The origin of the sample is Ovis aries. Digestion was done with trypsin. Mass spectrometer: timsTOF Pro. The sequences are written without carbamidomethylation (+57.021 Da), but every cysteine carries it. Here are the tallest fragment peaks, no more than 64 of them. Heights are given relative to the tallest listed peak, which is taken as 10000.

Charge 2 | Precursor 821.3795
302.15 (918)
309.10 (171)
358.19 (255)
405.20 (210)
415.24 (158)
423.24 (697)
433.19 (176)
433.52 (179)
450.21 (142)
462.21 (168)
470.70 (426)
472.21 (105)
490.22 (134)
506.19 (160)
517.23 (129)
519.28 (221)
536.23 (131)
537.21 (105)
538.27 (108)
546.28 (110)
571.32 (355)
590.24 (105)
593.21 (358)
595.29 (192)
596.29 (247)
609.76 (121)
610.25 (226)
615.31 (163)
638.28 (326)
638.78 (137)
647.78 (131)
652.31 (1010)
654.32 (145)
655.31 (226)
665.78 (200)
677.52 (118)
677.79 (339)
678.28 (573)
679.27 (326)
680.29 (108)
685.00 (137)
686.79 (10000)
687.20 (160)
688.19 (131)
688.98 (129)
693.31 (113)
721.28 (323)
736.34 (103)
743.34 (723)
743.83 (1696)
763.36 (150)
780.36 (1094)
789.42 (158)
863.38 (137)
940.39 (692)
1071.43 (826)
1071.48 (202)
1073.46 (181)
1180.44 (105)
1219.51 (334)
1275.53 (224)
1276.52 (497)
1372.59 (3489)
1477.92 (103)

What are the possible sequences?
[Carbamyl]-IIPGFMCQGGDFTR - fairly high, 90%

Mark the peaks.
686.79 -> y12++ | 1372.59 -> y12 | 780.36 -> y7 | 652.31 -> y6 | 302.15 -> int(PGF) | 1071.43 -> y9 | 743.34 -> y13++ | 423.24 -> y3 | 940.39 -> y8 | 678.28 -> y12-NH3++ | 470.70 -> y8++ | 571.32 -> b5 | 677.79 -> y12-H2O++ | 1219.51 -> b11 | 1275.53 -> y11 | 595.29 -> y5 | 433.19 -> int(PGFM) | 415.24 -> int(IPGF) | 536.23 -> y9++ | 609.76 -> y10++ | 538.27 -> y4

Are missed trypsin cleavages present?
No, none.